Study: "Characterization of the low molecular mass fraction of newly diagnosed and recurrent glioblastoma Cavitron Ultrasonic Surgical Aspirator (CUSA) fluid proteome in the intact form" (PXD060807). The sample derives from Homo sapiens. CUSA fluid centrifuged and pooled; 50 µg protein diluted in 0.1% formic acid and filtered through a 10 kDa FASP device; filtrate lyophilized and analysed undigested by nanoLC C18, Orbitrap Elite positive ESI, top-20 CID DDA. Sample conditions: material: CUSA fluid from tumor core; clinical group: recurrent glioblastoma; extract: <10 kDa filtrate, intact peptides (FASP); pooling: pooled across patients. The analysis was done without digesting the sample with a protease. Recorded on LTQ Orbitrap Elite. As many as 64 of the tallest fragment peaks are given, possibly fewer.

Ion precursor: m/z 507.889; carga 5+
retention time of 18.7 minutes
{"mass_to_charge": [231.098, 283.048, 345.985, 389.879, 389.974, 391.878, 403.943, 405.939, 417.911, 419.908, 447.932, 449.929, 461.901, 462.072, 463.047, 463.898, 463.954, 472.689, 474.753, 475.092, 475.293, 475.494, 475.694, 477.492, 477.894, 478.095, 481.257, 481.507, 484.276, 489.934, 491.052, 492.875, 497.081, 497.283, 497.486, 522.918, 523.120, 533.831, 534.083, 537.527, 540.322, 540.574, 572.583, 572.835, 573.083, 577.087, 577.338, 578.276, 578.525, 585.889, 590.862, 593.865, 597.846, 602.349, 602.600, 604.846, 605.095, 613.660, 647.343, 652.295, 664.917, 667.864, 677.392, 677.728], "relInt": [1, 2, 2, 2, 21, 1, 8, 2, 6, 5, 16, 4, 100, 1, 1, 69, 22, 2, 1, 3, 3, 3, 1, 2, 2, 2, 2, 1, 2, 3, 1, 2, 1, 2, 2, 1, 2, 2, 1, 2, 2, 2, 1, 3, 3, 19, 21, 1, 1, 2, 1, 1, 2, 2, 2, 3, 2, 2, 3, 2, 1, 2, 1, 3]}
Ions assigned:
ion	m/z
y12 2+	664.917
y19 3+	677.392
b2	231.098
y19 3+ isotope	677.728
Call: TEFKANAEKTSGSNVKIVKVKKE
Est. probability: 0.60
Other contenders: none